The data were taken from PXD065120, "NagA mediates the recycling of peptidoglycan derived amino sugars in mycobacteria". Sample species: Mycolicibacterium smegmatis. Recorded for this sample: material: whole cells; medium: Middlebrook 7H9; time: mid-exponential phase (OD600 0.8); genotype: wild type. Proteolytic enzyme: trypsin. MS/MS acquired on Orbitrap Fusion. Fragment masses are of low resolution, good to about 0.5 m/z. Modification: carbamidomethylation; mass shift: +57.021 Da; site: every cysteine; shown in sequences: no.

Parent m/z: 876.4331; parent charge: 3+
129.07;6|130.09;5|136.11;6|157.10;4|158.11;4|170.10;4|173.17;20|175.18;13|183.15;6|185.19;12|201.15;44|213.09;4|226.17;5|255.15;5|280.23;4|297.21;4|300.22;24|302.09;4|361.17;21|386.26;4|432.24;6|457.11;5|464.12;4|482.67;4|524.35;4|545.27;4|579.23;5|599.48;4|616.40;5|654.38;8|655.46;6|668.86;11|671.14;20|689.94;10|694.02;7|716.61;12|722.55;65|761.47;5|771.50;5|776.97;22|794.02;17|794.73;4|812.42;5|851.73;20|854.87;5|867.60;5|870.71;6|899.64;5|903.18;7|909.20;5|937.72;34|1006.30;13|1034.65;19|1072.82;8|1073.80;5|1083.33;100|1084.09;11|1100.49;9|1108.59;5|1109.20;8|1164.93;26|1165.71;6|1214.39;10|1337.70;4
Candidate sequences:
1) TVVYPGHGDDTTLGAERPSLAEWR	0.99
Modifications: none | Explained intensity: 68% | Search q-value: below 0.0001 | Observed mass: 2626.277 Da | Order taken from the database: T1-V2, T11-P18, S19-E22
Fragment matches:
129.07;6 none|130.09;5 none|136.11;6 imm(Y)|157.10;4 y1-H2O|158.11;4 none|170.10;4 none|173.17;20 a2|175.18;13 y1|183.15;6 b2-H2O|185.19;12 none|201.15;44 b2|213.09;4 none|226.17;5 none|255.15;5 none|280.23;4 none|297.21;4 none|300.22;24 b3|302.09;4 none|361.17;21 y2|386.26;4 none|432.24;6 none|457.11;5 none|464.12;4 none|482.67;4 none|524.35;4 none|545.27;4 none|579.23;5 none|599.48;4 none|616.40;5 none|654.38;8 none|655.46;6 none|668.86;11 none|671.14;20 y18^3|689.94;10 b20^3 or y19^3|694.02;7 none|716.61;12 none|722.55;65 y20^3|761.47;5 y6|771.50;5 none|776.97;22 y21^3|794.02;17 y14^2|794.73;4 none|812.42;5 none|851.73;20 y15^2|854.87;5 none|867.60;5 none|870.71;6 none|899.64;5 none|903.18;7 none|909.20;5 y16^2|937.72;34 y17^2|1006.30;13 y18^2|1034.65;19 y19^2|1072.82;8 none|1073.80;5 none|1083.33;100 y20^2|1084.09;11 none|1100.49;9 none|1108.59;5 none|1109.20;8 none|1164.93;26 y21^2|1165.71;6 none|1214.39;10 y22^2|1337.70;4 none